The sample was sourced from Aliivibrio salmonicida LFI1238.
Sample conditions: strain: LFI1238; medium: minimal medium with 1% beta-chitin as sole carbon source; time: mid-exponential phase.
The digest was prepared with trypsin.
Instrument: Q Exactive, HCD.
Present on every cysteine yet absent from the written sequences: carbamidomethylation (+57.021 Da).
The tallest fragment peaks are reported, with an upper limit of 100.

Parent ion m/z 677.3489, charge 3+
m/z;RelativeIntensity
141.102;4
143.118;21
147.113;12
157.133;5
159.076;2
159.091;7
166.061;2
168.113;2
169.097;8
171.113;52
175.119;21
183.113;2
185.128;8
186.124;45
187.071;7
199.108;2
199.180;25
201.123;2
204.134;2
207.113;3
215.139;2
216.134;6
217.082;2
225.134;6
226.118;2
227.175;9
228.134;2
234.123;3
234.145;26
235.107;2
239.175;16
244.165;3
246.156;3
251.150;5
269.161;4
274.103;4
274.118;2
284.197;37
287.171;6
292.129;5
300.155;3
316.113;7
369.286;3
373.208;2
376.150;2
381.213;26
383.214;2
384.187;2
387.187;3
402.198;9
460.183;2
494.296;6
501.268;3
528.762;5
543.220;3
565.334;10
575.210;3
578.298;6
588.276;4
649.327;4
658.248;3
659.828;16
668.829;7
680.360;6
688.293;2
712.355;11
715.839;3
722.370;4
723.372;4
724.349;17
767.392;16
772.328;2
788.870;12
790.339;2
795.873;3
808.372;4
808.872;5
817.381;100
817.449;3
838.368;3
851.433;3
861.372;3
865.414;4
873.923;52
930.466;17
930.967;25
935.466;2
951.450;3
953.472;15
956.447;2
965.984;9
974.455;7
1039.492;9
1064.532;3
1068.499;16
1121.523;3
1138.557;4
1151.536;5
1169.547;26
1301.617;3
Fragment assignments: y1 175.119, y2 246.156, y3 383.214, y6 712.355, y9++ 528.762, y10++ 578.298, y11++ 659.828, y12++ 724.349, y13++ 788.870, y14++ 817.381, y15++ 873.923, y16++ 930.466, y17++ 965.984, b2 171.113, b3 284.197, y7-NH3 851.433, y9-NH3 1039.492, y10-NH3 1138.557, y11-NH3 1301.617, y12-NH3++ 715.839, y14-H2O++ 808.372, y14-NH3++ 808.872, y15-NH3++ 865.414, b6-H2O 565.334, a2 143.118, internal AL-CO 157.133, internal GE-CO 159.076, internal AL 185.128, internal GE 187.071, internal PT 199.108, internal LL-CO 199.180, internal LL 227.175, internal LGE 300.155, internal GEE 316.113, y16++ M+1 930.967
Best hit: VALLGEEYVGMRPTMHAR
Certainty: confident
Modified residues: none
Chemical formula: C88H144N26O25S2
Calculated monoisotopic mass: 2029.0237 Da
Mass error: +0.6 ppm
Share of listed intensity explained: 57%
Backbone bonds with an ion: 13 of 17
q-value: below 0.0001
Taxon: Aliivibrio salmonicida
Observed mass: 2029.025 Da
Order not shown by the fragments: G10-R12, P13-M15
Likely co-fragmented peptide: GKTDWSDAIFSK, charge 2, m/z 677.84; its peaks: y1 147.113, b2 186.124, y2 234.145, b3 287.171, y3 381.213, b4 402.198, y4 494.296, b5 588.276, y6 680.360, y7 767.392, b7 790.339, b8 861.372, y8 953.472, b9 974.455, y9 1068.499, b10 1121.523, y10 1169.547